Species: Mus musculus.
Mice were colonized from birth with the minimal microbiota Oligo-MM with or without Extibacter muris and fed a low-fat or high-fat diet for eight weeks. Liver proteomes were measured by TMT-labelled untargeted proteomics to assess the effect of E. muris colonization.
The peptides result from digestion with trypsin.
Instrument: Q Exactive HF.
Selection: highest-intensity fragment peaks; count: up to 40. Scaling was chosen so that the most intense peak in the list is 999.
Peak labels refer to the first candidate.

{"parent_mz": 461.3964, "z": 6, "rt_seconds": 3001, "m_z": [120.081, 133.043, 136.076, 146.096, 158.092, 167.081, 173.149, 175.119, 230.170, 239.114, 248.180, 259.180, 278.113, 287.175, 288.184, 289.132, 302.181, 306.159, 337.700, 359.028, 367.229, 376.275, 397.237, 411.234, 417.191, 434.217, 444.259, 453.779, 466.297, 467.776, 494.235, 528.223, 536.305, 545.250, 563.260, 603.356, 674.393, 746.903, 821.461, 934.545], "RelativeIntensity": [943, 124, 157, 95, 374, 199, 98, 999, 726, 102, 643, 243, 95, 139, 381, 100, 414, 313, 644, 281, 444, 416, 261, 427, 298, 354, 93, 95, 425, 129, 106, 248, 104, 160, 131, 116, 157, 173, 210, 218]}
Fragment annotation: y1 +R = 175.12, y2 +M = 306.16, y3 +Q = 434.22, y4 +E = 563.26, b1 +[+229.1629]-H = 367.23, b2 +V = 466.30, b3 +H = 603.36, b3^2 = 302.18, b4 +A = 674.39, b4^2 = 337.70, b5 +F = 821.46, b5^2 = 411.23, b6 +I = 934.55, b6^2 = 467.78, b7^2 +H = 536.31, y1-NH3 = 158.09, y2-NH3 = 289.13, y3-NH3 = 417.19, y4-H2O = 545.25, internal-HT = 239.11, internal-PTGTH = 494.24, imm. F = 120.08, imm. C(cam) = 133.04, intact tag = 230.17
Proposed peptides:
1) [+229.1629]-HVHAFIHTPTGTHFC[+57.0215]EVEQMR (prob. 0.99)
Modified residues: a TMT 6/10/11-plex tag on the N-terminus and carbamidomethylation on C15; Formula: C119[13C]4H184N35[15N]O33S2; Error: -0.9 ppm; Measured neutral mass: 2762.335 Da